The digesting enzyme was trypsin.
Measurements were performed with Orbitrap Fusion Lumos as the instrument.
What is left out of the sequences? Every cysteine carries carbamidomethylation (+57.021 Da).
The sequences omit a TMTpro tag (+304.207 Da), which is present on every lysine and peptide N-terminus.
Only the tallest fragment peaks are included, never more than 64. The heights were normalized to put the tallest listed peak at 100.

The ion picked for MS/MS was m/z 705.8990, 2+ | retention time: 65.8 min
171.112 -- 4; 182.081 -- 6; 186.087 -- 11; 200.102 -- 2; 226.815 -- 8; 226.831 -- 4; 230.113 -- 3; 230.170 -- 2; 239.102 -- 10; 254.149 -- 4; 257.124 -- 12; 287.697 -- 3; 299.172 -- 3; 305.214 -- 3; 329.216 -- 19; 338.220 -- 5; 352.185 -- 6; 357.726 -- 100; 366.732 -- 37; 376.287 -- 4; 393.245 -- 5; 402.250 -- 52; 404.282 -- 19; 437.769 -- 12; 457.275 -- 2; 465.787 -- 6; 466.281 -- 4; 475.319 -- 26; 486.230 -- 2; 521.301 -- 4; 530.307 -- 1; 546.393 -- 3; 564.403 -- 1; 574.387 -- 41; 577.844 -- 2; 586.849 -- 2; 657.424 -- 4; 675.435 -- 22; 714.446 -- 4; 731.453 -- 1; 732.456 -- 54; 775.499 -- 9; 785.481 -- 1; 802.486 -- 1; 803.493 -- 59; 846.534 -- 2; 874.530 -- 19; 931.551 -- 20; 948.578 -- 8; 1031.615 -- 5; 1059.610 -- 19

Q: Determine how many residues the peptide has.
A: A total of 12 residues.

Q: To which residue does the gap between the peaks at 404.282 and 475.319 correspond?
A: Observed 71.037, residue mass 71.037, matched to alanine (A).

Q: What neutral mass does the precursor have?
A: Multiplying (m/z − 1.00728) by 2 gives a neutral mass of 1409.783 Da.

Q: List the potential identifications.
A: VAVTGAAGQIGY
Certainty: almost certain

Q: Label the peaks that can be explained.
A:
803.493: b6
732.456: b5
574.387: b3
475.319: b2
675.435: b4
931.551: b8
874.530: b7
404.282: b1
1059.610: b9
257.124: internal AGQ
186.087: internal GQ
239.102: y2
775.499: a6
182.081: y1
352.185: y3
1031.615: a9
657.424: b4-H2O
376.287: a1
171.112: internal AV
714.446: b5-H2O
546.393: a3
230.113: internal TGA
299.172: internal GQI
305.214: cleaved tag
200.102: internal GAA
846.534: a7
785.481: b6-H2O

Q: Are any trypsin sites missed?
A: None were missed.

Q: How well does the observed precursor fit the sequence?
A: Theoretical m/z 705.8992; mass error -0.3 ppm.

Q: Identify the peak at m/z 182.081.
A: m/z 182.081 corresponds to y1, i.e. the last residue (Y), charge 1+.